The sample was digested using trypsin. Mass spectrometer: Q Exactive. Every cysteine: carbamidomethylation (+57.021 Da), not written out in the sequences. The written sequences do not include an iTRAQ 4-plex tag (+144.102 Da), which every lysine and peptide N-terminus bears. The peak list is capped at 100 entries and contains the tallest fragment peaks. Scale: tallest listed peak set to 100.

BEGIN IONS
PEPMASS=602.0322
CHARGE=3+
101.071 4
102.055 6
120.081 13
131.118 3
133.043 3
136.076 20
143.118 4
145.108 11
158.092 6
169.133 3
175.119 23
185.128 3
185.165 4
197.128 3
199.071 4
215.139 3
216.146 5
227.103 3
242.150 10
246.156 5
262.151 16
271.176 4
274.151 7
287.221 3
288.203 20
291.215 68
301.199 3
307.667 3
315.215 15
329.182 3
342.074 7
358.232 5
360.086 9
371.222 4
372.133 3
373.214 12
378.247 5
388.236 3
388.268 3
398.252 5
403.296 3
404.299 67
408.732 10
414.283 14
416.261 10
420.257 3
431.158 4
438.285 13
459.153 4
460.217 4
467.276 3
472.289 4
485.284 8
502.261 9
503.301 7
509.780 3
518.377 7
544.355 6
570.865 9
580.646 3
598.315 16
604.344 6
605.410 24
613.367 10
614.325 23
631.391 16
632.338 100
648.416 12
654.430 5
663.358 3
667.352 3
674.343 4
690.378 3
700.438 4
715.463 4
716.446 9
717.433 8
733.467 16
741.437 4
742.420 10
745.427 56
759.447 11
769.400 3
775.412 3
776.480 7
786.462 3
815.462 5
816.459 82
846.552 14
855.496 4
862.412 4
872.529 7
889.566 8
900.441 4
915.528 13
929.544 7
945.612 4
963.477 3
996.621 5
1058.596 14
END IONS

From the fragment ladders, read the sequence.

Given a precursor m/z of 602.0322 and a charge of 3+, the neutral mass equals 1803.075 Da.

With water plus a proton (19.018) as the starting point, the y ladder from the C-terminus reads:
y1 291.215: +272.197 = K(+144.10)
y2 404.299: +113.084 = L/I
y4 648.416: +244.117 = a gap that could be F + P, or L/I + M
y5 776.480: +128.064 = Q
y6 889.566: +113.086 = L/I
Whole peptide (MH+) minus the last y ion: 914.52 = a gap, not read here

b fragments, read from the N-terminus, starting with one proton (1.007):
b1 216.146: +215.139 = A with the terminal +144.10
b2 315.215: +99.069 = V
b3 416.261: +101.046 = T
b5 632.338: +216.077 = a gap that could be D + T, or E + S
b6 745.427: +113.089 = L/I
b7 816.459: +71.032 = A
b8 915.528: +99.069 = V

Combined: AVT[216.077 Da]LAVLQ[244.117 Da]LK. These steps give only the mass of each gap. Read L as L or I.

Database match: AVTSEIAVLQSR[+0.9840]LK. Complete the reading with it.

216.077 = SE (calculated 216.075)
244.117 = SR[+0.9840] (calculated 244.117)
The whole peptide comes to 1803.071 Da, against 1803.075 measured.

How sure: highly likely
Peak assignments:
- b5, 632.34
- b7, 816.46
- y1, 291.22
- y2, 404.30
- b6, 745.43
- b5-H2O, 614.33
- y4-NH3, 631.39
- b2, 315.22
- b8, 915.53
- y4, 648.42
- y5-NH3, 759.45
- cleaved tag, 145.11
- b3, 416.26
- internal LQ, 242.15
- b4-H2O, 485.28
- y6, 889.57
- y5, 776.48
- y6-NH3, 872.53
- y3-NH3, 544.36
- E immonium, 102.06
- a5, 604.34
- b3-H2O, 398.25
- b1, 216.15
- Q immonium, 101.07
- internal R[+0.9840]L, 271.18
- internal IA, 185.13
- internal LQS, 329.18
- a3, 388.27
- y13-NH3++, 786.46
- a2, 287.22